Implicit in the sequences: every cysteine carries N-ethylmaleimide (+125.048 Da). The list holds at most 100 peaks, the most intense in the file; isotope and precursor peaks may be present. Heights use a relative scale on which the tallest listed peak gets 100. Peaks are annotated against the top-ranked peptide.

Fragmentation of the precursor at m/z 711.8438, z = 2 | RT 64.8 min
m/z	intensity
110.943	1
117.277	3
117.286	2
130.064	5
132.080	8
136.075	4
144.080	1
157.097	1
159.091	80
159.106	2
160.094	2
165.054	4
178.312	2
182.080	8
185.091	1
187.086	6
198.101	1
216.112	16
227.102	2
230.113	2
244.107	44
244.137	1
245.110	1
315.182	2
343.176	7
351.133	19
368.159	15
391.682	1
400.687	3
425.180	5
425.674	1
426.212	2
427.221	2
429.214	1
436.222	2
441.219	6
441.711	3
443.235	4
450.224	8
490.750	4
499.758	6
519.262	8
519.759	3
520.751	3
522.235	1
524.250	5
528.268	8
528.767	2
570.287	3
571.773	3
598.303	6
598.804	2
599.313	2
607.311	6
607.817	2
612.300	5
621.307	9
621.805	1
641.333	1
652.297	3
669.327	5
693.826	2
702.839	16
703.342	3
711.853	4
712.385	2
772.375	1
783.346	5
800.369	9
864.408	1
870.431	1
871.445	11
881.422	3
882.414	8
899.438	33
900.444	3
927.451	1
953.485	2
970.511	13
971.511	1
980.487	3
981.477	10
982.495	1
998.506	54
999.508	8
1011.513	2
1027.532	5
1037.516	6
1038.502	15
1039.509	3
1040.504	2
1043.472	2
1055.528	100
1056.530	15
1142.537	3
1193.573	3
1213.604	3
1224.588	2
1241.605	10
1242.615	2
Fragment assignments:
- 182.080: y1+ +Y
- 368.159: y2+ +W
- 425.180: y3+ +G
- 524.250: y4+ +V
- 1193.573: y10+
- 230.113: b2+ +QT
- 443.235: b4+ +GR
- 669.327: b6+ +PE
- 800.369: b7+ +M
- 400.687: b7++
- 899.438: b8+ +V
- 450.224: b8++
- 998.506: b9+ +V
- 499.758: b9++
- 1055.528: b10+ +G
- 528.268: b10++
- 1241.605: b11+ +W
- 621.307: b11++
- 426.212: b4-NH3+
- 652.297: b6-NH3+
- 783.346: b7-NH3+
- 391.682: b7-H2O++
- 881.422: b8-H2O+
- 882.414: b8-NH3+
- 441.219: b8-H2O++
- 441.711: b8-NH3++
- 980.487: b9-H2O+
- 981.477: b9-NH3+
- 490.750: b9-H2O++
- 1037.516: b10-H2O+
- 1038.502: b10-NH3+
- 519.262: b10-H2O++
- 1224.588: b11-NH3+
- 612.300: b11-H2O++
- 641.333: a6+
- 772.375: a7+
- 871.445: a8+
- 970.511: a9+
- 1027.532: a10+
- 1213.604: a11+
- 702.839: precursor-H2O++
- 157.097: int(VG)
- 216.112: int(GW-CO)
- 227.102: int(PE)
- 244.107: int(GW)
- 343.176: int(VGW)
- 136.075: immonium Y
- 159.091: immonium W
- 160.094: immonium W 13C
- 245.110: int(GW) 13C
- 519.759: b10-H2O++ 13C
- 528.767: b10++ 13C
- 621.805: b11++ 13C
- 703.342: precursor-H2O++ 13C
- 900.444: b8+ 13C
- 971.511: a9+ 13C
- 999.508: b9+ 13C
- 1039.509: b10-NH3+ 13C
- 1040.504: b10-NH3+ 13C2
- 1056.530: b10+ 13C
- 1242.615: b11+ 13C
Candidate sequences:
- QTGRPEMVVGWY, 99%
Mods: none
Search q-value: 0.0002
Measured neutral mass: 1421.673 Da
Specificity: one end was not made by the enzyme

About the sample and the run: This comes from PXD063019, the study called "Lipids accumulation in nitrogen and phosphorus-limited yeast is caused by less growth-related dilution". Species in the dataset: Yarrowia lipolytica and Rhodotorula toruloides. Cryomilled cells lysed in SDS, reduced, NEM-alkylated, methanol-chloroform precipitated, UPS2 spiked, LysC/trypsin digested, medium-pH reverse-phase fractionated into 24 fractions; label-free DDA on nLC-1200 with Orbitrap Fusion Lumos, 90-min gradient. The sample: strain: IFO0880; material: cells; method: label-free data-dependent acquisition, Orbitrap Fusion Lumos. Digested with trypsin. Fragmentation by HCD.